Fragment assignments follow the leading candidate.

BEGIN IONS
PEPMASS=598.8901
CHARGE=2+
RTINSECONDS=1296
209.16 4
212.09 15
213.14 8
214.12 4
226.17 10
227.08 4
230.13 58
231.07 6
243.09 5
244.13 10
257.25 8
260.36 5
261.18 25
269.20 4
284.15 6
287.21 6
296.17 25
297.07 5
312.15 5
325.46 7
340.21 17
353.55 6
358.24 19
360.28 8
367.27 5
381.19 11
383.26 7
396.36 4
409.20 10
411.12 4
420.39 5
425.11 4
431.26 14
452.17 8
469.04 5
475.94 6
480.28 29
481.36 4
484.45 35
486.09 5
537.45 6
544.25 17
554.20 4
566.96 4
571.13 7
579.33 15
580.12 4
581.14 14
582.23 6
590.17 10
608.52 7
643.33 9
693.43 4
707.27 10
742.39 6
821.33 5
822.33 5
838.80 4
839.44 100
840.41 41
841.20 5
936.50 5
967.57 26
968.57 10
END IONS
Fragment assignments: {"261.18": "y2", "360.28": "y3", "431.26": "y4", "544.25": "y5", "643.33": "y6", "742.39": "y7", "839.44": "y8", "967.57": "y9", "484.45": "y9^2+", "230.13": "b2", "358.24": "b3", "243.09": "y2-18", "244.13": "y2-17", "212.09": "b2-18", "340.21": "b3-18", "590.17": "prec-18^2+", "840.41": "y8 isotope", "968.57": "y9 isotope"}
Candidate sequences: {"TKKPVVLAVNK": "99%"}
PTMs: none | Monoisotopic mass: 1195.7652 Da | Share of listed intensity explained: 57% | Backbone bonds with an ion: 8 of 10 | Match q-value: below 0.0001 | Precursor neutral mass: 1195.766 Da | Order not shown by the fragments: T1-K2, N10-K11

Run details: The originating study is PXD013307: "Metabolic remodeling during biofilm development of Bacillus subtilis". The sample comes from Bacillus subtilis subsp. subtilis NCIB 3610 = ATCC 6051 = DSM 10. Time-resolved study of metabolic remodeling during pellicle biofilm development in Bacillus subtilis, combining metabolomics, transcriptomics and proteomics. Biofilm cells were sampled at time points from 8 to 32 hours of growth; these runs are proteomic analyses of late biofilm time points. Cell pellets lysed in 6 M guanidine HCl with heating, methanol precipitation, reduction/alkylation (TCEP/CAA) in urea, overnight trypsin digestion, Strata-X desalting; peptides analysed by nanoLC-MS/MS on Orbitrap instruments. Protein cleavage by trypsin. Ions fragmented via HCD. Fragment tolerance: 0.5 m/z.